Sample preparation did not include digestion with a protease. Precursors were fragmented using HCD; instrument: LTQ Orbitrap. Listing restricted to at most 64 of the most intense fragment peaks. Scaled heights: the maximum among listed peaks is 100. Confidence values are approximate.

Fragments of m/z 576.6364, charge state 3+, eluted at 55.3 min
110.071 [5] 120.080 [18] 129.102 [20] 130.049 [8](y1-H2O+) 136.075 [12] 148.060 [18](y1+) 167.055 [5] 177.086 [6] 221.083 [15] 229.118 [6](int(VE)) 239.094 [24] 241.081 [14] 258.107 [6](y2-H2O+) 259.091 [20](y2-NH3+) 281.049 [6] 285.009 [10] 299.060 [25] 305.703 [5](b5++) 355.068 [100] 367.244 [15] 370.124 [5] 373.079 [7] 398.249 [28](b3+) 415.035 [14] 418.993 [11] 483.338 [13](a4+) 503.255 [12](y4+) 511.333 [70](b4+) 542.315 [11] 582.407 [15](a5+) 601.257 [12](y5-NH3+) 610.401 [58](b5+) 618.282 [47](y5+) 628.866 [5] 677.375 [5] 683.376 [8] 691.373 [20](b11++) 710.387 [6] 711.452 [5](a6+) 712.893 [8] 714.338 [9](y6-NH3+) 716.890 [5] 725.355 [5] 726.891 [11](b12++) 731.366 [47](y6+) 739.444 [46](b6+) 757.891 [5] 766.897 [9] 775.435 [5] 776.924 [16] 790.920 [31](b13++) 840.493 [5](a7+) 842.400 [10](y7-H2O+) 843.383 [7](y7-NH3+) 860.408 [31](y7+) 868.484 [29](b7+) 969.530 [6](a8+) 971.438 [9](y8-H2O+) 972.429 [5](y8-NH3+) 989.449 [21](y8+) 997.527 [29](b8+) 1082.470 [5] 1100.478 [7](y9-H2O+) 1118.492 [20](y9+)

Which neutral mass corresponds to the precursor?
1726.887 Da, where the mass equals 3 times (m/z − 1.00728).

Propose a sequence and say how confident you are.
RIQLVEEELDRAQE
P(correct): 0.99